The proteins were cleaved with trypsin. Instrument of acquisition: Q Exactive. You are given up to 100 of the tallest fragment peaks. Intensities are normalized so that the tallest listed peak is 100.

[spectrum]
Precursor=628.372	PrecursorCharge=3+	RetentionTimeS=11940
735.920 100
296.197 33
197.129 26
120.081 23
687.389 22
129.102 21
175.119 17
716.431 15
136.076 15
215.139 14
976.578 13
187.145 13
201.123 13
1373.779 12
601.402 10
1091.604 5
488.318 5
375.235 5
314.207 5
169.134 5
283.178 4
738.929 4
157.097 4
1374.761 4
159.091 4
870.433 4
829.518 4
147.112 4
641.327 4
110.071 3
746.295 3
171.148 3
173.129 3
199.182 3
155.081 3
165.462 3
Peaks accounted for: y1 +R = 175.119, y3 +LS = 375.235, y4 +I = 488.318, y5 +I = 601.402, y6 +D = 716.431, y7 +I = 829.518, y8 +F = 976.578, y9 +D = 1091.604, y12 +PGK = 1373.779, y12(2+) = 687.389, y13(2+) +P = 735.920, b2 +IT = 215.139, b3 +V = 314.207, b2-18 = 197.129, b3-18 = 296.197, a2 = 187.145, int PG = 155.081, int TV-28 = 173.129, int TV = 201.123, int PGK = 283.178, imm F = 120.081
Possible identities:
  ITVVPPGKDFIDIILSR	near certain, 99%
Modifications: none
Molecular formula: C88H147N21O24
Monoisotopic mass: 1882.0928 Da
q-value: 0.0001
Order not shown by the fragments: I1-T2, P6-K8, L15-S16